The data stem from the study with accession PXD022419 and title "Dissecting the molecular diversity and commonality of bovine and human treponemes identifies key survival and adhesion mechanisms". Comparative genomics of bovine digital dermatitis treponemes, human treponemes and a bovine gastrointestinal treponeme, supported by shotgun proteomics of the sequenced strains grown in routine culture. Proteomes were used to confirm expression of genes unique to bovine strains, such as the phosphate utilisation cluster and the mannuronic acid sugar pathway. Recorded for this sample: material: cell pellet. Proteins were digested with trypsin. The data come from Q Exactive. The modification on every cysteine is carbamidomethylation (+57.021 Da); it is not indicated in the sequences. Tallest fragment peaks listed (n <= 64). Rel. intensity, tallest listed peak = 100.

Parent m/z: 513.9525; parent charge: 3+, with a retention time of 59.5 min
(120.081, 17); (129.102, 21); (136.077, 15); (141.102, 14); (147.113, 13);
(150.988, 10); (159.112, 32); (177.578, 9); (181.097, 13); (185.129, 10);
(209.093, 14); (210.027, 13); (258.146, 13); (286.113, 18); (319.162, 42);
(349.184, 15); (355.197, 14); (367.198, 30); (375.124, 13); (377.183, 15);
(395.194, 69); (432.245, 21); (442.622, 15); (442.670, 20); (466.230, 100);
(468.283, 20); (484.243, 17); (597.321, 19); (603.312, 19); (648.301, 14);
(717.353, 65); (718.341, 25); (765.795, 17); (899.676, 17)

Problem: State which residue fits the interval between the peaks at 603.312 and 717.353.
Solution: gap=114.041; residue=asparagine (N); residue mass=114.043

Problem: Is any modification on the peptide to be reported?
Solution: Negative.

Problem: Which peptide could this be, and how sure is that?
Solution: EPSVALIINGNLGDK
Estimated probability: 0.99

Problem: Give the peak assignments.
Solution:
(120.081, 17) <?>; (129.102, 21) <y_1-H2O>; (136.077, 15) <?>; (141.102, 14) <?>; (147.113, 13) <y_1>;
(150.988, 10) <?>; (159.112, 32) <?>; (177.578, 9) <?>; (181.097, 13) <?>; (185.129, 10) <internal AL>;
(209.093, 14) <b_2-H2O>; (210.027, 13) <?>; (258.146, 13) <internal SVA>; (286.113, 18) <internal NGN>; (319.162, 42) <y_3>;
(349.184, 15) <?>; (355.197, 14) <internal PSVA>; (367.198, 30) <?>; (375.124, 13) <?>; (377.183, 15) <?>;
(395.194, 69) <b_4-H2O>; (432.245, 21) <y_4>; (442.622, 15) <?>; (442.670, 20) <?>; (466.230, 100) <b_5-H2O>;
(468.283, 20) <internal PSVAL>; (484.243, 17) <b_5>; (597.321, 19) <b_6>; (603.312, 19) <y_6>; (648.301, 14) <?>;
(717.353, 65) <y_7>; (718.341, 25) <?>; (765.795, 17) <?>; (899.676, 17) <?>

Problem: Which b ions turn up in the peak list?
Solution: b5 and b6.

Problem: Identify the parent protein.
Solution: ABC transporter substrate-binding protein PnrA-like domain-containing protein (HMPREF9195_01189, A0AA87NRV4, Treponema medium), residues 30 to 44.